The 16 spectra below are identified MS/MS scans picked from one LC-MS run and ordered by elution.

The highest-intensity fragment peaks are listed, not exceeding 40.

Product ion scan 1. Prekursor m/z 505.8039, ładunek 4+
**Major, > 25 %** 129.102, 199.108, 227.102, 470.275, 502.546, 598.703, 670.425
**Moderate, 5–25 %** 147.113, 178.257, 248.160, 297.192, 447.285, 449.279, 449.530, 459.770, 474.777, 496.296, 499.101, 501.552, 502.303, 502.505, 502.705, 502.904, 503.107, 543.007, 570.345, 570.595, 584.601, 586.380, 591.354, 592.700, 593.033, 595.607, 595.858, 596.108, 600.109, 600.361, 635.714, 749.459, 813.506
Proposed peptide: PEPAKSAPAPKKGSKKAVTK, fairly high, 90%
Mods: none | Chemical formula: C90H158N26O26 | Calculated monoisotopic mass: 2019.1841 Da | Precursor error: +1.2 ppm | Intensity explained: 49% | Stretches of unproven order: P1-E2, P3-A4, S6-A7, P8-A9, P10-V18
Peak annotations: 129.102 (y1-H2O); 147.113 (y1); 199.108 (a2); 227.102 (b2); 248.160 (y2); 297.192 (internal-PAK); 447.285 (y13^3); 449.279 (y18^4); 449.530 (y18^4+i); 501.552 (parent-NH3^4); 586.380 (y11^2); 598.703 (y18^3); 670.425 (y13^2); 749.459 (y15^2); 813.506 (y16^2)

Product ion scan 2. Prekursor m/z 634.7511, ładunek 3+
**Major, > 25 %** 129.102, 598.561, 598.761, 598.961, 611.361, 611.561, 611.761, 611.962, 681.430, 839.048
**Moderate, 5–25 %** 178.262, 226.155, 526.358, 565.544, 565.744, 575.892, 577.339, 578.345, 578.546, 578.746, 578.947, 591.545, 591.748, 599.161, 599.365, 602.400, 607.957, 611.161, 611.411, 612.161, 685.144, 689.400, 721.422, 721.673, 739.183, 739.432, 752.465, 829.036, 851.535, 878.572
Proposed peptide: PKGKKAKGKKVAPAPAVVK, fairly high, 90%
Mods: none | Chemical formula: C88H160N26O20 | Calculated monoisotopic mass: 1901.2302 Da | Precursor error: +0.7 ppm | Intensity explained: 25% | Protein: Large ribosomal subunit protein eL8 (RPL7A, P62424) | Stretches of unproven order: P1-K2, G3-K10, P13-V17
Peak annotations: 129.102 (y1-H2O); 226.155 (b2); 526.358 (b10^2); 575.892 (b11^2); 602.400 (b12-H2O^2); 611.411 (b12^2); 681.430 (y7); 752.465 (y8); 829.036 (b17^2); 839.048 (y17^2); 851.535 (y9); 878.572 (b18^2)

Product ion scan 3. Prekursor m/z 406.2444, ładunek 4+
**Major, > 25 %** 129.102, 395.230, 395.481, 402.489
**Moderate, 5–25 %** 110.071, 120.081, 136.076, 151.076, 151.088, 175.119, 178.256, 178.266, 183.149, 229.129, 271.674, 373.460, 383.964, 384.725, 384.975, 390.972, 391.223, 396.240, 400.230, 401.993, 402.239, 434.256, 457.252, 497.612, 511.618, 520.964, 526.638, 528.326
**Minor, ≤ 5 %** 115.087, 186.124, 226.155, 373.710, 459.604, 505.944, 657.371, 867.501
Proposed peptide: RGKDIGKPIEKGPRA, fairly high, 90%
Mods: none | Chemical formula: C70H124N24O20 | Calculated monoisotopic mass: 1620.9424 Da | Precursor error: +3.8 ppm | Intensity explained: 13% | Protein: Endothelial differentiation-related factor 1 (EDF1, O60869) | Stretches of unproven order: R1-D4, I5-K7, P8-I9, G12-P13, R14-A15
Peak annotations: 229.129 (b4^2); 400.230 (y4); 434.256 (y8^2); 457.252 (b4); 459.604 (b13^3); 528.326 (y5); 657.371 (y6); 867.501 (y8)

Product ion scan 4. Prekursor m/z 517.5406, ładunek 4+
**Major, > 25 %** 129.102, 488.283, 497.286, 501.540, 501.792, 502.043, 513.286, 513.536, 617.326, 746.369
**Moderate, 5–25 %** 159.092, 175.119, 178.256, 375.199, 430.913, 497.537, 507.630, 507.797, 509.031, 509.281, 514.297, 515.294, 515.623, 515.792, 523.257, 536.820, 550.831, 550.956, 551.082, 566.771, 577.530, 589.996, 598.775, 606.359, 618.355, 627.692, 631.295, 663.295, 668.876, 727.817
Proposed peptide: WIRM[Oxidation]KTGNKIRYNSKR, fairly high, 90%
Mods: oxidation on M4 | Chemical formula: C90H151N31O23S | Calculated monoisotopic mass: 2066.1320 Da | Precursor error: +0.6 ppm | Intensity explained: 45% | Stretches of unproven order: R3-K5, G7-K15
Peak annotations: 159.092 (imm(W)); 175.119 (y1); 501.540 (parent-CH4SO^4); 501.792 (parent-CH4SO^4+i); 502.043 (parent-CH4SO^4+2i); 513.286 (parent-NH3^4); 513.536 (parent-NH3^4+i); 589.996 (y14^3); 618.355 (y10^2); 627.692 (y15^3); 668.876 (y11^2)

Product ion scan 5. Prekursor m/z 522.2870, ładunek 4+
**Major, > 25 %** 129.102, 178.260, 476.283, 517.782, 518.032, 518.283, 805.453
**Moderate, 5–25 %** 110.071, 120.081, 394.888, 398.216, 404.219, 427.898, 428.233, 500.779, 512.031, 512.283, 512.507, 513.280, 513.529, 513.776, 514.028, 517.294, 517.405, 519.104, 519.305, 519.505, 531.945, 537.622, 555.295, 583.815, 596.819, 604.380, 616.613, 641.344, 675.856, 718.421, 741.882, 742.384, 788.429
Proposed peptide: YRRRLSYNTASNKTRLS, fairly high, 90%
Mods: none | Chemical formula: C88H148N32O27 | Calculated monoisotopic mass: 2085.1192 Da | Precursor error: -0.1 ppm | Intensity explained: 58% | Protein: Large ribosomal subunit protein eL34 (RPL34, P49207) | Stretches of unproven order: Y1-T9, T14-S17
Peak annotations: 404.219 (b9^3); 427.898 (b10^3); 428.233 (b10^3+i); 476.283 (y4); 517.782 (parent-H2O^4); 518.032 (parent-NH3^4); 518.283 (parent-NH3^4+i); 537.622 (b13^3); 596.819 (b9-H2O^2); 604.380 (y5); 641.344 (b10^2); 675.856 (b11-H2O^2); 718.421 (y6); 741.882 (b12^2); 742.384 (b12^2+i); 788.429 (y7-NH3); 805.453 (y7)

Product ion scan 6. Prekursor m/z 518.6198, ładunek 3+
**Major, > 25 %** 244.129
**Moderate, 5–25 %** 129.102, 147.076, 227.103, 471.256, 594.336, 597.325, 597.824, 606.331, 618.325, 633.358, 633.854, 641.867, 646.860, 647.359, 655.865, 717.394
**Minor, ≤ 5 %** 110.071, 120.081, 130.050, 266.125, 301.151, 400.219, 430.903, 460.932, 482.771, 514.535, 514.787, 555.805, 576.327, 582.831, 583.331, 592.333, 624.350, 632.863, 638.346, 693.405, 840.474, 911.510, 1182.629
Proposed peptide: KGDVAFVKHQTVPQ, high, 99%
Mods: none | Chemical formula: C70H112N20O20 | Calculated monoisotopic mass: 1552.8362 Da | Precursor error: +0.9 ppm | Intensity explained: 75% | Protein: Serotransferrin (TF, P02787) | Stretches of unproven order: K1-D3, K8-Q10
Peak annotations: 110.071 (imm(H)); 120.081 (imm(F)); 130.050 (y1-NH3); 147.076 (y1); 227.103 (y2-NH3); 244.129 (y2); 266.125 (internal-HQ); 301.151 (b3); 400.219 (b4); 471.256 (b5); 482.771 (b9-H2O^2); 555.805 (b10^2); 597.325 (b11-H2O^2); 597.824 (b11-H2O^2+i); 606.331 (b11^2); 618.325 (b6); 646.860 (b12-H2O^2); 647.359 (b12-H2O^2+i); 655.865 (b12^2); 717.394 (b7)

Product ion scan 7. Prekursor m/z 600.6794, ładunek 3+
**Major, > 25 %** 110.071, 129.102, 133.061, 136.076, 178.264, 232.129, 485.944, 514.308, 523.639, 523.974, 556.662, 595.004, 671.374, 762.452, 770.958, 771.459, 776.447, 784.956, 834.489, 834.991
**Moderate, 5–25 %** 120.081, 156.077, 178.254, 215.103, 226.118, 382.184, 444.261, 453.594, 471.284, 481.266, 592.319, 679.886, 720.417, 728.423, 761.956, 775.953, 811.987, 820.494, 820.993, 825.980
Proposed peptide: YSIVRRADRAAVPIVN, fairly high, 90%
Mods: none | Chemical formula: C79H134N26O22 | Calculated monoisotopic mass: 1799.0166 Da | Precursor error: -0.1 ppm | Intensity explained: 42% | Protein: Collagen alpha-1(XVIII) chain (COL18A1, P39060) | Stretches of unproven order: Y1-D8, R9-V12, P13-I14
Peak annotations: 133.061 (y1); 136.076 (imm(Y)); 215.103 (y2-NH3); 232.129 (y2); 481.266 (b8^2); 595.004 (parent-NH3^3); 671.374 (b12-NH3^2); 679.886 (b12^2); 775.953 (b14-H2O^2); 776.447 (b14-NH3^2); 784.956 (b14^2); 825.980 (b15-NH3^2); 834.489 (b15^2); 834.991 (b15^2+i)

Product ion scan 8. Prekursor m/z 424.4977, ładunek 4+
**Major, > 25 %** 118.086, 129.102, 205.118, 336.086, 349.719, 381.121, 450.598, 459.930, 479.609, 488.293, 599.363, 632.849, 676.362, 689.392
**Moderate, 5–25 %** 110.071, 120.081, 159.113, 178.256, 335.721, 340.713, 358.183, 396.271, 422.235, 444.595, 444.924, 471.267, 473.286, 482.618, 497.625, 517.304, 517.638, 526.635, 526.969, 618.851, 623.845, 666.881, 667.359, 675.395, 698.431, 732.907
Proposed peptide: SNRIKVWKDHLISV, high, 99%
Mods: none | Chemical formula: C77H127N23O20 | Calculated monoisotopic mass: 1693.9628 Da | Precursor error: -0.6 ppm | Intensity explained: 46% | Protein: Inter-alpha-trypsin inhibitor heavy chain H5 (ITIH5, Q86UX2) | Stretches of unproven order: S1-R3, W7-H10
Peak annotations: 110.071 (imm(H)); 118.086 (y1); 205.118 (y2); 340.713 (b6-H2O^2); 349.719 (b6^2); 358.183 (b3); 422.235 (b10^3); 459.930 (b11^3); 471.267 (b4); 497.625 (b12^3); 526.635 (b13^3); 526.969 (b13^3+i); 599.363 (b5); 623.845 (b10-H2O^2); 632.849 (b10^2); 689.392 (b11^2); 698.431 (b6)

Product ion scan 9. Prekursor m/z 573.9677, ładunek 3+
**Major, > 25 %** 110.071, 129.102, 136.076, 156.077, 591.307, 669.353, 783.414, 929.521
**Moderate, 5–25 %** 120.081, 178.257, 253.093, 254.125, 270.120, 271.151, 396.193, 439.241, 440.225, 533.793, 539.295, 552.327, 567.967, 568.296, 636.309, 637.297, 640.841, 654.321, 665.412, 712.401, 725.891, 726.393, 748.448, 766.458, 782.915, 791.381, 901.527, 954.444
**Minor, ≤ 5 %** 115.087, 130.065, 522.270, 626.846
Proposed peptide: NRPAILTYHDVGLNH, high, 99%
Mods: none | Chemical formula: C76H118N24O22 | Calculated monoisotopic mass: 1718.8853 Da | Precursor error: -2.3 ppm | Intensity explained: 88% | Protein: Protein NDRG4 (NDRG4, Q9ULP0) | Stretches of unproven order: N1-R2, P3-A4
Peak annotations: 110.071 (imm(H)); 136.076 (imm(Y)); 156.077 (y1); 253.093 (y2-NH3); 254.125 (b2-NH3); 270.120 (y2); 271.151 (b2); 396.193 (y7^2); 439.241 (b4); 440.225 (y4); 522.270 (y5-NH3); 533.793 (b9^2); 539.295 (y5); 552.327 (b5); 567.967 (parent-H2O^3); 568.296 (parent-NH3^3); 591.307 (b10^2); 636.309 (y6-H2O); 637.297 (y6-NH3); 640.841 (b11^2); 654.321 (y6); 665.412 (b6); 669.353 (b12^2); 725.891 (b13^2); 726.393 (b13^2+i); 748.448 (b7-H2O); 766.458 (b7); 782.915 (b14^2); 783.414 (b14^2+i); 791.381 (y7); 901.527 (a8); 929.521 (b8); 954.444 (y8)

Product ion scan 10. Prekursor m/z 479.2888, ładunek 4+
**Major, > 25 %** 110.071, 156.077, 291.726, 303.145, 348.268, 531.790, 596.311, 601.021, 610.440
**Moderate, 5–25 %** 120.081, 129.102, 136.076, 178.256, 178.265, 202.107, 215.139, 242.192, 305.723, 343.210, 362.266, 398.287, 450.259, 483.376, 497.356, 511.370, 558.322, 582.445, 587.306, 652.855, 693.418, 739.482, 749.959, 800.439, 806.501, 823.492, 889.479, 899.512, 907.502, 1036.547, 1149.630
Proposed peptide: LKRIVIEYVDRIIFH, high, 99%
Mods: none | Chemical formula: C91H148N24O21 | Calculated monoisotopic mass: 1913.1251 Da | Precursor error: +0.5 ppm | Intensity explained: 69% | Protein: Complement factor I (CFI, P05156) | Stretches of unproven order: none
Peak annotations: 110.071 (imm(H)); 120.081 (imm(F)); 136.076 (imm(Y)); 156.077 (y1); 303.145 (y2); 305.723 (b5^2); 343.210 (y5^2); 362.266 (b6^2); 398.287 (b3); 450.259 (y7^2); 483.376 (a4); 497.356 (internal-KRIV); 511.370 (b4); 531.790 (y8^2); 558.322 (y13^3); 582.445 (a5); 587.306 (y9-H2O^2); 596.311 (y9^2); 601.021 (y14^3); 610.440 (b5); 652.855 (y10^2); 693.418 (b11^2); 749.959 (b12^2); 800.439 (y6); 806.501 (b13^2); 899.512 (y7)

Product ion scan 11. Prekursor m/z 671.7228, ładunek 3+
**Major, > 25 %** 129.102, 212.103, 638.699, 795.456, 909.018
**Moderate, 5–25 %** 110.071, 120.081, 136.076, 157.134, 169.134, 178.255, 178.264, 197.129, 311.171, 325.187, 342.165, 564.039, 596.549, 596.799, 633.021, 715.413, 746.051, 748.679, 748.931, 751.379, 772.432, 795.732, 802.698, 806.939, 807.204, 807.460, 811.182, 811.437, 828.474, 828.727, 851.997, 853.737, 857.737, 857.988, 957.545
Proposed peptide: VPNLPEISSIRRVPLPPE, fairly high, 90%
Mods: none | Chemical formula: C91H153N25O26 | Calculated monoisotopic mass: 2012.1419 Da | Precursor error: +2.3 ppm | Intensity explained: 47% | Protein: Nuclear pore complex protein Nup155 (NUP155, O75694) | Stretches of unproven order: P5-L15, P16-E18
Peak annotations: 169.134 (a2); 197.129 (b2); 311.171 (b3); 325.187 (internal-PNL); 342.165 (y3); 638.699 (y17^3); 795.456 (y14^2); 851.997 (y15^2); 909.018 (y16^2); 957.545 (y17^2)

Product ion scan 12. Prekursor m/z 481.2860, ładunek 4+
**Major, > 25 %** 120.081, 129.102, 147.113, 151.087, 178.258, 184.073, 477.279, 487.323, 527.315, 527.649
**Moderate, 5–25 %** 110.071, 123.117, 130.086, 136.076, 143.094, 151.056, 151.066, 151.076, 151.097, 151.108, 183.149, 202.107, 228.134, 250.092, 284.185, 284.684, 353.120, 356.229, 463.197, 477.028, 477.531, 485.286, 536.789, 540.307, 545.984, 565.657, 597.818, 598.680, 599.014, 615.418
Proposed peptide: KVDFRNFLSSLKGGLLK, fairly high, 90%
Mods: none | Chemical formula: C89H148N24O23 | Calculated monoisotopic mass: 1921.1149 Da | Precursor error: -0.0 ppm | Intensity explained: 48% | Protein: UPF0711 protein C18orf21 (C18orf21, Q32NC0) | Stretches of unproven order: F4-S10, G13-L16
Peak annotations: 120.081 (imm(F)); 129.102 (y1-H2O); 130.086 (y1-NH3); 147.113 (y1); 228.134 (internal-GGL); 356.229 (internal-LKGG); 477.028 (parent-NH3^4); 487.323 (y5); 527.315 (y14^3); 527.649 (y14^3+i); 565.657 (y15^3); 597.818 (b10^2); 598.680 (y16^3); 599.014 (y16^3+i); 615.418 (y6)

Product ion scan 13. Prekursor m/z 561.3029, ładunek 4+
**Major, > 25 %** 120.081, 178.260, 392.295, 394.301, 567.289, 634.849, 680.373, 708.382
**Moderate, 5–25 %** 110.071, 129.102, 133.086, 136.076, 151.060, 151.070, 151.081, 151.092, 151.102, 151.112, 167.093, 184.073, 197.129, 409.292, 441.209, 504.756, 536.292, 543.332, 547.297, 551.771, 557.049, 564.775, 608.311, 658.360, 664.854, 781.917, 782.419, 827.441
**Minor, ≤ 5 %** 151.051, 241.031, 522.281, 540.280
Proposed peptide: [Gln->pyro-Glu]-QIRGEIFFFKDRFIWRT, fairly high, 90%
Mods: cyclisation to pyroglutamate on the N-terminus | Chemical formula: C109H156N28O24 | Calculated monoisotopic mass: 2241.1847 Da | Precursor error: -1.0 ppm | Intensity explained: 36% | Protein: 72 kDa type IV collagenase (MMP2, P08253) | Stretches of unproven order: Q1-E5, F9-T17
Peak annotations: 120.081 (imm(F)); 197.129 (a2); 547.297 (internal-FKDR); 557.049 (parent-NH3^4); 567.289 (b5); 634.849 (y9^2); 680.373 (b6); 708.382 (y10^2); 781.917 (y11^2); 782.419 (y11^2+i); 827.441 (b7)

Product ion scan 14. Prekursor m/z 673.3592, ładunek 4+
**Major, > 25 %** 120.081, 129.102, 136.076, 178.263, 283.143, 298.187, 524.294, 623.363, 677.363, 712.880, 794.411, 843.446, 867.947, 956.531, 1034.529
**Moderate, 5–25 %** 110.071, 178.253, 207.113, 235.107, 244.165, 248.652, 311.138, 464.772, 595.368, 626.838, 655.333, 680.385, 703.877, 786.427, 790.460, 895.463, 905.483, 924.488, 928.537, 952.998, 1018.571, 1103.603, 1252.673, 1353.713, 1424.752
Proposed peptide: GPRNVVYGIFYATSFLDLYRNPK, high, 99%
Mods: none | Chemical formula: C127H188N32O33 | Calculated monoisotopic mass: 2689.4017 Da | Precursor error: +2.2 ppm | Intensity explained: 82% | Protein: Sortilin-related receptor (SORL1, Q92673) | Stretches of unproven order: G1-V5, S14-F15, L18-N21, P22-K23
Peak annotations: 120.081 (imm(F)); 129.102 (y1-H2O); 136.076 (imm(Y)); 207.113 (internal-YA-CO); 235.107 (internal-YA); 244.165 (y2); 283.143 (internal-FY-CO); 311.138 (internal-FY); 524.294 (b5); 595.368 (a6); 623.363 (b6); 626.838 (y10^2); 703.877 (y12-H2O^2); 712.880 (y12^2); 786.427 (b7); 790.460 (y6); 794.411 (y13^2); 843.446 (b8); 867.947 (y14^2); 905.483 (y7); 924.488 (y15^2); 928.537 (a9); 952.998 (y16^2); 956.531 (b9); 1018.571 (y8); 1034.529 (y17^2); 1103.603 (b10); 1252.673 (y10); 1353.713 (y11); 1424.752 (y12)

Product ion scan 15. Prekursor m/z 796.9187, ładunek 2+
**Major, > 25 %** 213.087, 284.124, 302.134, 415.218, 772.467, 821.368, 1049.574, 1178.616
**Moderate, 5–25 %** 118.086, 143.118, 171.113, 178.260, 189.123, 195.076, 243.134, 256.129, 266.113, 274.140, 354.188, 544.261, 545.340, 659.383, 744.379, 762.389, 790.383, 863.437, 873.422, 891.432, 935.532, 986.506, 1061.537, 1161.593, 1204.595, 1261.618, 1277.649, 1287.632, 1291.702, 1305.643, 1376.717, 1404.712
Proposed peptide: [Acetyl]-TSALENYINRTVAV, high, 99%
Mods: acetylation on the N-terminus | Chemical formula: C69H113N19O24 | Calculated monoisotopic mass: 1591.8206 Da | Precursor error: +1.4 ppm | Intensity explained: 80% | Protein: U6 snRNA-associated Sm-like protein LSm8 (LSM8, O95777) | Stretches of unproven order: T1-A3
Peak annotations: 118.086 (y1); 171.113 (y2-H2O); 189.123 (y2); 213.087 (b2-H2O); 243.134 (internal-LE); 274.140 (a3); 284.124 (b3-H2O); 302.134 (b3); 415.218 (b4); 544.261 (b5); 545.340 (y5); 659.383 (y6); 772.467 (y7); 821.368 (b7); 935.532 (y8); 1049.574 (y9); 1161.593 (y10-NH3); 1178.616 (y10); 1204.595 (b10); 1277.649 (a11); 1287.632 (b11-H2O); 1291.702 (y11); 1305.643 (b11); 1376.717 (a12); 1404.712 (b12)

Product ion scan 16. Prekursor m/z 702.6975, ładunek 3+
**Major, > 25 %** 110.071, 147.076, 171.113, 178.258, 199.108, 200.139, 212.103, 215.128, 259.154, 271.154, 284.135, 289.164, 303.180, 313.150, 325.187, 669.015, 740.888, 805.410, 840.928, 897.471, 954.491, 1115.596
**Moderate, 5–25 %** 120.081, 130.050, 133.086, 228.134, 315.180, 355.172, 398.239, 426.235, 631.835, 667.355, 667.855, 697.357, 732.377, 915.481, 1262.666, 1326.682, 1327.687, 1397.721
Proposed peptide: TPNLAEFAFSLYRQLAHQ, high, 99%
Mods: none | Chemical formula: C97H144N26O27 | Calculated monoisotopic mass: 2105.0694 Da | Precursor error: +0.6 ppm | Intensity explained: 71% | Protein: Alpha-1-antitrypsin (SERPINA1, P01009) | Stretches of unproven order: S10-L11, Y12-L15
Peak annotations: 110.071 (imm(H)); 120.081 (imm(F)); 130.050 (y1-NH3); 147.076 (y1); 171.113 (a2); 199.108 (b2); 200.139 (internal-NL-CO); 212.103 (internal-PN); 228.134 (internal-NL); 284.135 (y2); 313.150 (b3); 325.187 (internal-PNL); 355.172 (y3); 398.239 (a4); 426.235 (b4); 631.835 (y10^2); 667.355 (y11^2); 667.855 (y11^2+i); 669.015 (y17^3); 732.377 (y12-NH3^2); 740.888 (y12^2); 805.410 (y13^2); 840.928 (y14^2); 897.471 (y15^2); 915.481 (y7); 954.491 (y16^2); 1115.596 (y9); 1262.666 (y10)

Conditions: Sample origin: Homo sapiens. Sample details: material: brain tumor tissue; clinical group: medulloblastoma; extract: HLA class II immunoprecipitation (Tü39 and L243). The peptides were not produced by a protease digestion step. For these measurements the instrument was Orbitrap Fusion Lumos and fragmentation was done by HCD.